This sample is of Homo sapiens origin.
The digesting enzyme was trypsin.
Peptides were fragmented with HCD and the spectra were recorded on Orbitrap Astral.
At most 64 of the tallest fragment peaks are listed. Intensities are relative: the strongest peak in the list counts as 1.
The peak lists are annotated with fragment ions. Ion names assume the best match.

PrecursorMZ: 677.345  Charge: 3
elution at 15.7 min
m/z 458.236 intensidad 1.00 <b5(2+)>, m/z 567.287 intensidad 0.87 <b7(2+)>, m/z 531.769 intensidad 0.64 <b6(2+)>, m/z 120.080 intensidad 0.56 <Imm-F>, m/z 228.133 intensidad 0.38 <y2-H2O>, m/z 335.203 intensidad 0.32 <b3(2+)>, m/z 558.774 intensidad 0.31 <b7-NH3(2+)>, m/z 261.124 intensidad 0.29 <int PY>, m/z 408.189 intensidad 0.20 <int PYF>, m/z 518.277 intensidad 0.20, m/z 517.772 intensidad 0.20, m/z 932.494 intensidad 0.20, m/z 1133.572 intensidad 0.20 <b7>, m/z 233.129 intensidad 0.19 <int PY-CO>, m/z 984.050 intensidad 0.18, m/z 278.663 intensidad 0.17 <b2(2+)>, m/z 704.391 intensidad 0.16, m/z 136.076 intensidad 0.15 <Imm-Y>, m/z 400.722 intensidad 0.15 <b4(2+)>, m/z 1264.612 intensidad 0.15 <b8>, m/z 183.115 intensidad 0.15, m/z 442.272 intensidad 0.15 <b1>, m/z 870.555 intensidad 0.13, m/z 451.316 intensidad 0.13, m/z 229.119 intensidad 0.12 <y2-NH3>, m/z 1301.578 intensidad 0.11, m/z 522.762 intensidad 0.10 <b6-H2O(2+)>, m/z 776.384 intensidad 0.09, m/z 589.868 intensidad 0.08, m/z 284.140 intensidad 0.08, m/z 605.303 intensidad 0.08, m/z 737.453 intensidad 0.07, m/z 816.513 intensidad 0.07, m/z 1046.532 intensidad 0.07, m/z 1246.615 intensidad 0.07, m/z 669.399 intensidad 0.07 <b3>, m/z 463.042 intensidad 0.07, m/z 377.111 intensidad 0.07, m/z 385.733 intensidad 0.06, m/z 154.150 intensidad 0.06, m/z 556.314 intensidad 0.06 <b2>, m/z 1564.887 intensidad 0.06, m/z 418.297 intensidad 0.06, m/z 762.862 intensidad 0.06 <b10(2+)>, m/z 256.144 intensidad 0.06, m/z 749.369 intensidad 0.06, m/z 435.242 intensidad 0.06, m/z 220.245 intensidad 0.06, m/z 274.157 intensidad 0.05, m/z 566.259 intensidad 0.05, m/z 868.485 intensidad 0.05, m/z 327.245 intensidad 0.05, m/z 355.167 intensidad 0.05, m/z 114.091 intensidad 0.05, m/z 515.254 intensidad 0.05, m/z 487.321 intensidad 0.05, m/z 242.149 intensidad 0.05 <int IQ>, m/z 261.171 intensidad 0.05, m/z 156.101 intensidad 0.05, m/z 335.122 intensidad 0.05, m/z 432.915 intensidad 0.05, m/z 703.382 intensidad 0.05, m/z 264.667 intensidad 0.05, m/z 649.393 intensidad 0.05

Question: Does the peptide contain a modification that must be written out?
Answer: Yes, modified as follows: a TMTpro tag on the N-terminus.

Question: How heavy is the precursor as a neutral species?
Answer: 2029.013 Da. Working: subtract the proton mass 1.00728 from the m/z, then multiply by 3.

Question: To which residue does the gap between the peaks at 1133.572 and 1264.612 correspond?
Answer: The distance between the peaks is 131.040, which fits the residue mass of methionine (M), 131.040.

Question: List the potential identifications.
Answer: (tmtpro)-HNIMDFAMPYFIQV - 99%